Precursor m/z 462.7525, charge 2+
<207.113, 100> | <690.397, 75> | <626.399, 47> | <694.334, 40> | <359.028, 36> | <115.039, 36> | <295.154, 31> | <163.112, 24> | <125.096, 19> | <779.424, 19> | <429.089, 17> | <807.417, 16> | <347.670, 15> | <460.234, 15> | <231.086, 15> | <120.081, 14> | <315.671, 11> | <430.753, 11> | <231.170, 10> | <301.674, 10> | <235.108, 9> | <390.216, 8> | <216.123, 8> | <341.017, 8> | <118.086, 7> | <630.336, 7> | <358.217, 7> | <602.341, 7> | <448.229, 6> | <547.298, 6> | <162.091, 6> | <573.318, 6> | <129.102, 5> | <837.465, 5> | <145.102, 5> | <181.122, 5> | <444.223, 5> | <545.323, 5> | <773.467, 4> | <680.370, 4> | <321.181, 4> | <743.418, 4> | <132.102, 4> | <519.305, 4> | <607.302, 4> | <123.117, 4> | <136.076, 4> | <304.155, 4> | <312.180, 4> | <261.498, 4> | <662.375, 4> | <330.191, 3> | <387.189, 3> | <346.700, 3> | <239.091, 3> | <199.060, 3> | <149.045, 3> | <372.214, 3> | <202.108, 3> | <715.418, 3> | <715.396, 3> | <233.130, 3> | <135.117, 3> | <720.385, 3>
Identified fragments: 118.086 [y1], 120.081 [immonium F], 207.113 [a2], 231.170 [y2], 235.108 [b2], 347.670 [b6^2+], 430.753 [precursor-CH4SO^2+], 448.229 [b4], 460.234 [internal-GRVM(+15.99)], 519.305 [a5], 547.298 [b5], 626.399 [y6-CH4SO], 630.336 [b6-CH4SO], 690.397 [y6], 694.334 [b6], 743.418 [b7-CH4SO], 773.467 [y7-CH4SO], 779.424 [a7], 807.417 [b7], 837.465 [y7]
Best match: SFGRVM(+15.99)LV (99%)
Mods: oxidation on M6
Precursor error: +0.6 ppm
Cleavages seen: 6 of 7

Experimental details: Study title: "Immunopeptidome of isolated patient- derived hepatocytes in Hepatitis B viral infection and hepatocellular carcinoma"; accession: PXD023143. The biological material was derived from Homo sapiens. Experimental condition: extract: HLA-I bound peptides (immunoprecipitation). The spectra come from peptides that were not subjected to protease digestion. Instrument: Orbitrap Fusion Lumos (fragmentation by HCD).